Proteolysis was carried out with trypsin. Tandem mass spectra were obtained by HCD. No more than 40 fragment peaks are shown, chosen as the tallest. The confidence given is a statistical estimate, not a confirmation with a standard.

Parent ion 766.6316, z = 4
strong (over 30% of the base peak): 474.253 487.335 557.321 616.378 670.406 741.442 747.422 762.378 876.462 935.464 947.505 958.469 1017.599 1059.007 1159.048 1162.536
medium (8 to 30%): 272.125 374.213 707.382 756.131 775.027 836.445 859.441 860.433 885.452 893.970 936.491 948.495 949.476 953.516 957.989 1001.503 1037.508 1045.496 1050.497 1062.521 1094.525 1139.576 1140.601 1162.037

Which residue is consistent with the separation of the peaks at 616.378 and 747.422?
The step is 131.044; methionine (M) has residue mass 131.040 and matches it.

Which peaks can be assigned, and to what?
* 747.422 = y6
* 741.442 = b6
* 876.462 = y7
* 616.378 = y5
* 1059.007 = b17²⁺
* 670.406 = b5
* 557.321 = b4
* 1162.536 = y19²⁺ iso1
* 487.335 = y4
* 1159.048 = b19²⁺
* 947.505 = y8
* 762.378 = precursor-NH3⁴⁺
* 474.253 = y8²⁺
* 953.516 = b8
* 957.989 = b15²⁺
* 775.027 = y19³⁺
* 1162.037 = y19²⁺
* 1001.503 = b16²⁺
* 1062.521 = y9
* 1050.497 = b17-NH3²⁺
* 1094.525 = b18²⁺
* 1045.496 = y9-NH3
* 936.491 = b8-NH3
* 374.213 = y6²⁺
* 859.441 = y7-NH3

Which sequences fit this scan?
{"(carb)-RPLFLAPDFDRWLDESDAEMELRAK": 0.99}

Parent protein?
Very-long-chain (3R)-3-hydroxyacyl-CoA dehydratase 3 (HACD3, Q9P035), residues 99 to 123.

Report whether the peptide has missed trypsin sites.
It contains 2, located after R11 and R23.